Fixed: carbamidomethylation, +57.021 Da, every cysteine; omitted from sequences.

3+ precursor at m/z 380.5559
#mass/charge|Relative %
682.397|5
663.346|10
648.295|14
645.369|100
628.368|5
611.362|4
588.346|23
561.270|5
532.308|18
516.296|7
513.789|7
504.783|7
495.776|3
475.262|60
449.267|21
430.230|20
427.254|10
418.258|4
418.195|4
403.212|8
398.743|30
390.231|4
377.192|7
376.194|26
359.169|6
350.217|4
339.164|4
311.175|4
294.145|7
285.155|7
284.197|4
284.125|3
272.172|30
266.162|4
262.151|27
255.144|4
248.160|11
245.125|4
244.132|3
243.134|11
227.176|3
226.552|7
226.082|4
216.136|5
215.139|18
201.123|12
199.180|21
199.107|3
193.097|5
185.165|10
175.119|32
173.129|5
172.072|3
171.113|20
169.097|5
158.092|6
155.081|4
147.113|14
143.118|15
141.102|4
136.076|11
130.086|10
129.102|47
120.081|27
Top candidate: LETPASPIRR, 99%
Organism: Fervidobacterium pennivorans
Termini: one end was not made by the enzyme
Stretches of unproven order: A5-R9
Annotation: 158.092: y1-NH3+; 175.119: y1+; 215.139: a2+; 243.134: b2+; 266.162: y7+++; 350.217: y6++; 390.231: y7-NH3++; 398.743: y7++; 449.267: y8++; 504.783: y9-H2O++; 513.789: y9++; 611.362: y5-NH3+; 682.397: y6-NH3+

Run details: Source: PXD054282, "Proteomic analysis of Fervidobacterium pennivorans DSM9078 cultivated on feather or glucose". The sample was obtained from Fervidobacterium pennivorans DSM 9078. Experimental condition: strain: DSM 9078; genome: CP003260. Enzyme: trypsin. For these measurements the instrument was Orbitrap Exploris 480.